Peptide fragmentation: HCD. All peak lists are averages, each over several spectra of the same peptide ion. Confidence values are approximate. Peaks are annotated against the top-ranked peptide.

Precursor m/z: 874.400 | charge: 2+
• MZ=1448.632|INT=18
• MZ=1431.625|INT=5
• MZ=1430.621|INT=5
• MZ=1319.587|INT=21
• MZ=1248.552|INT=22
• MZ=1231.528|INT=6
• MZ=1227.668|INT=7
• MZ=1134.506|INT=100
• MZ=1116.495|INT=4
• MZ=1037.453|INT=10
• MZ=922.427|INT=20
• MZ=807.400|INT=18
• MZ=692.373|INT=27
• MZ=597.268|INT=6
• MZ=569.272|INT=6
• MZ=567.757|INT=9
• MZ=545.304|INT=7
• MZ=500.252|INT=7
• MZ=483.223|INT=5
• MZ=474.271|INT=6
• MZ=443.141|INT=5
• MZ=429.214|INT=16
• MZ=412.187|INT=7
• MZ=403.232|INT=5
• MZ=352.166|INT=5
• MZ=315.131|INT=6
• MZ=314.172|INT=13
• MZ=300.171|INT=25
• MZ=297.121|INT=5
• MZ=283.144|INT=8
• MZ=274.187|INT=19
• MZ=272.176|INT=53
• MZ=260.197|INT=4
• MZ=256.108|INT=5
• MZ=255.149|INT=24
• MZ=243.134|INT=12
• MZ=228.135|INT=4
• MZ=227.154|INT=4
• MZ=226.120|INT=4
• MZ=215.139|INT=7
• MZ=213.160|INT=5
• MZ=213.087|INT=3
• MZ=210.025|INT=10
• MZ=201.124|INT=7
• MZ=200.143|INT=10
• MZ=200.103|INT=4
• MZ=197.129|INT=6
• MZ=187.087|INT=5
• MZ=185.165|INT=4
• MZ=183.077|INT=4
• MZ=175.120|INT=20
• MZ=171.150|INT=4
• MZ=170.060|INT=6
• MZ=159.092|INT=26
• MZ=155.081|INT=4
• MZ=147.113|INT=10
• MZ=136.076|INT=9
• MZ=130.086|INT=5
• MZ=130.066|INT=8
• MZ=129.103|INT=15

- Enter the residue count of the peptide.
  15 residues long.

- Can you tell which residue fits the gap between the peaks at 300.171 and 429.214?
  Subtraction gives 129.043, which matches the residue mass of glutamate (E) (129.043).

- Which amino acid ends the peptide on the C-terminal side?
  Arginine, written R.

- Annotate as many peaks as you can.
  175.120 y1 +R | 274.187 y2 +V | 403.232 y3 +E | 474.271 y4 +A | 545.304 y5 +A | 692.373 y6 +F | 807.400 y7 +D | 922.427 y8 +D | 1037.453 y9 +D | 1134.506 y10 +P | 567.757 y10^2+ | 1248.552 y11 +N | 1319.587 y12 +A | 1448.632 y13 +E | 300.171 b2 +WL | 429.214 b3 +E | 500.252 b4 +A | 1116.495 y10-H2O | 1231.528 y11-NH3 | 1430.621 y13-H2O | 597.268 b5-NH3 | 272.176 a2 | 213.087 internal-PD | 215.139 internal-LE-CO | 243.134 internal-LE | 283.144 internal-ANP | 297.121 internal-EAN-H2O | 314.172 internal-LEA | 315.131 internal-EAN | 412.187 internal-EANP | 443.141 internal-PDDD | 159.092 imm(W) | 1431.625 y13-H2O iso1

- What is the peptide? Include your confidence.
  WLEANPDDDFAAEVR
Confidence: 99%

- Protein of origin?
  Uncharacterized protein YjhP (yjhP, P39367), residues 206 to 220.

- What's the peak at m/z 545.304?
  At m/z 545.304: y5, corresponding to the last 5 residues (AAEVR), charge 1+.

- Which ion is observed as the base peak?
  The m/z 1134.506 peak is y10, meaning the last 10 residues (PDDDFAAEVR), charge 1+.

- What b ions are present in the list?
  b2, b3 and b4.